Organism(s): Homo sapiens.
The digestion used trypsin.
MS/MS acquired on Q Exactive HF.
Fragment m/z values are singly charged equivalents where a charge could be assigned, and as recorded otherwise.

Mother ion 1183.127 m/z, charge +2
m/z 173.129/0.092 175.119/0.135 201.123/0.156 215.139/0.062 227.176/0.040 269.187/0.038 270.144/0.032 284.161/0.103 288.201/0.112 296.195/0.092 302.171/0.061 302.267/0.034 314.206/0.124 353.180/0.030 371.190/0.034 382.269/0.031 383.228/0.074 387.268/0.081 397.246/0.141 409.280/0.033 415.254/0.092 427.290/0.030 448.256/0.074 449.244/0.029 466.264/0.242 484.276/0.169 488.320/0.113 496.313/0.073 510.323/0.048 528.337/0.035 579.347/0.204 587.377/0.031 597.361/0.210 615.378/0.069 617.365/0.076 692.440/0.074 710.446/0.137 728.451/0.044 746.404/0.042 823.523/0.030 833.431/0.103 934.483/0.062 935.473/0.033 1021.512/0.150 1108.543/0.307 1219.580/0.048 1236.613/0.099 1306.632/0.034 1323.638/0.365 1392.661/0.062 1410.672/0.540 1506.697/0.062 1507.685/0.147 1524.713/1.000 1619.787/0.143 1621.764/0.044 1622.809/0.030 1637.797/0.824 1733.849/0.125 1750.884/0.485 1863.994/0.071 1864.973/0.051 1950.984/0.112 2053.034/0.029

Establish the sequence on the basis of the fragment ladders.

Precursor record: m/z 1183.127 | charge 2+ | neutral mass 2364.239 Da.

From the C-terminus, the y series, with water plus one proton (19.018) as its origin:
y1 175.119: +156.101 = R
y2 288.201: +113.082 = L/I
y3 387.268: +99.067 = V
y4 488.320: +101.052 = T
y5 617.365: +129.045 = E
y6 746.404: +129.039 = E
y7 833.431: +87.027 = S
y8 934.483: +101.052 = T
y9 1021.512: +87.029 = S
y10 1108.543: +87.031 = S
y11 1236.613: +128.070 = Q
y12 1323.638: +87.025 = S
y13 1410.672: +87.034 = S
y14 1524.713: +114.041 = N
y15 1637.797: +113.084 = L/I
y16 1750.884: +113.087 = L/I
y18 1950.984: +200.100 = a gap (could be L/I + S, or T + V, in either order)
MH+ minus the last y ion: 414.26 = a gap of unknown composition

b ladder from the N-terminus, baseline proton = 1.007:
b2 201.123: +200.116 = a gap (could be L/I + S, or T + V, in either order)
b3 314.206: +113.083 = L/I
b4 415.254: +101.048 = T
b6 615.378: +200.124 = a gap (could be L/I + S, or T + V, in either order)
b7 728.451: +113.073 = L/I

These steps get as far as (200.116 Da)LT(200.124 Da)LLNSSQSSTSEETVLR, leaving the gaps open. Each L may be isoleucine.

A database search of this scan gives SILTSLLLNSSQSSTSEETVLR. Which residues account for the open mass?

- SI: calculated 200.116, observed 200.116
- SL: calculated 200.116, observed 200.124
Its calculated mass is 2364.238 Da, and the precursor gives 2364.239.

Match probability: 99%
Assignments: y1 175.12 | y2 288.20 | y3 387.27 | y4 488.32 | y5 617.37 | y6 746.40 | y7 833.43 | y8 934.48 | y9 1021.51 | y10 1108.54 | y11 1236.61 | y12 1323.64 | y13 1410.67 | y14 1524.71 | y15 1637.80 | y16 1750.88 | y17 1863.99 | y18 1950.98 | b2 201.12 | b3 314.21 | b4 415.25 | b6 615.38 | b7 728.45 | y11-NH3 1219.58 | y12-NH3 1306.63 | y13-H2O 1392.66 | y14-H2O 1506.70 | y14-NH3 1507.69 | y15-H2O 1619.79 | y16-NH3 1733.85 | b3-H2O 296.20 | b4-H2O 397.25 | b5-H2O 484.28 | b6-H2O 597.36 | b7-H2O 710.45 | b8-H2O 823.52 | a2 173.13 | a6 587.38 | int. LT 215.14 | int. IL 227.18 | int. LTS-H2O 284.16 | int. LTS 302.17 | int. SLLL 427.29